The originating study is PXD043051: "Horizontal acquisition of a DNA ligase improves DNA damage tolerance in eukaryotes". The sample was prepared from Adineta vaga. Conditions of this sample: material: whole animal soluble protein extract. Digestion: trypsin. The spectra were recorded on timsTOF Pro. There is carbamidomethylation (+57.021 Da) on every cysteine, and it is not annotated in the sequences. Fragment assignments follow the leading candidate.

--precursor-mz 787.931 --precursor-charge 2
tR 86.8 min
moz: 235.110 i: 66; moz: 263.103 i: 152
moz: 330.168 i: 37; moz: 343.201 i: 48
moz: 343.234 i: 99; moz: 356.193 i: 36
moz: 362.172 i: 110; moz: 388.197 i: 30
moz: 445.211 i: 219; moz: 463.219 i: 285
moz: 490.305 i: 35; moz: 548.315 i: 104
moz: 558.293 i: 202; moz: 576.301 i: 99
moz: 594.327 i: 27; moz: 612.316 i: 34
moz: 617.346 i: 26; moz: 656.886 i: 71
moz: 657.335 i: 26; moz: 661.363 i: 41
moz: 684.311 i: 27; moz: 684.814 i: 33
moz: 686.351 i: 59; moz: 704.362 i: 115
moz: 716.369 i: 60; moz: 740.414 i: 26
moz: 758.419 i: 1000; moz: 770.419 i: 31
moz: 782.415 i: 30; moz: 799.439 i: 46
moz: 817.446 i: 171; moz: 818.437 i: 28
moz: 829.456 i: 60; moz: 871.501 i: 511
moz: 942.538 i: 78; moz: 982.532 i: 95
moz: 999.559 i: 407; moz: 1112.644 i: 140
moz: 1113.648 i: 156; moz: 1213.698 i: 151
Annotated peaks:
343.234: y3 +PVK
490.305: y4 +F
661.363: y6 +NG
758.419: y7 +P
871.501: y8 +L
999.559: y9 +Q
1112.644: y10 +L
1213.698: y11 +T
656.886: y12++ +V
263.103: b2 +DF
362.172: b3 +V
463.219: b4 +T
576.301: b5 +L
704.362: b6 +Q
817.446: b7 +L
982.532: y9-NH3
548.315: y10-NH3++
445.211: b4-H2O
558.293: b5-H2O
686.351: b6-H2O
799.439: b7-H2O
235.110: a2
612.316: PNGFPV internal
1113.648: y10 isotope
Suggested sequence: DFVTLQLPNGFPVK
Confidence: confident
Backbone bonds with an ion: 9 of 13
Precursor neutral mass: 1573.847 Da